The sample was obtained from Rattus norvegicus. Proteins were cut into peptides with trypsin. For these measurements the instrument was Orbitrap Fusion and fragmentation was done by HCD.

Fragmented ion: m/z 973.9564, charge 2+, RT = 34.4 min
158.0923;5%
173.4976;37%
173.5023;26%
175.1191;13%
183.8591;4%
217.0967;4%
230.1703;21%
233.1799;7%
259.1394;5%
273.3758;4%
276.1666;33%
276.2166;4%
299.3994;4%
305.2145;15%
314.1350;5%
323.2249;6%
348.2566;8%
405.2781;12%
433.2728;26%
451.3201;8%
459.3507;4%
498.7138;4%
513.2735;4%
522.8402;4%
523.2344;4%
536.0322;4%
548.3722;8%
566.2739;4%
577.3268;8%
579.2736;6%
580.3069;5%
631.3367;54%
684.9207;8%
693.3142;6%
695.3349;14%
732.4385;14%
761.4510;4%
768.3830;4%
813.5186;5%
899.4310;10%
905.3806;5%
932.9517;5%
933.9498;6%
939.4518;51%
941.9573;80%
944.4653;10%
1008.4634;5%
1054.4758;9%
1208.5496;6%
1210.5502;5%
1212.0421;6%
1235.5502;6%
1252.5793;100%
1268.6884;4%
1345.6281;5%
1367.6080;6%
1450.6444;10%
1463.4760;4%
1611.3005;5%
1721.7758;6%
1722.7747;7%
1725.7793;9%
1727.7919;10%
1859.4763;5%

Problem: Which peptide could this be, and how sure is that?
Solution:
1. (tmtpro)-QM(ox)DPTDFVNSSETR | firm

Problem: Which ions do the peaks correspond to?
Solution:
mz,ion
175.12,y1
276.17,y2
579.27,y5
693.31,y6
939.45,y8
1054.48,y9
1252.58,y11
1367.61,y12
433.27,b1
580.31,b2
695.33,b3
1008.46,b6
158.09,y1-NH3
259.14,y2-NH3
1235.55,y11-NH3
1450.64,y13-CH4SO
631.34,b3-CH4SO
944.47,b6-CH4SO
405.28,a1
941.96,precursor-CH4SO^2
314.14,int. DPT
305.21,whole tag

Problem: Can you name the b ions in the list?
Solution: b1, b2, b3 and b6.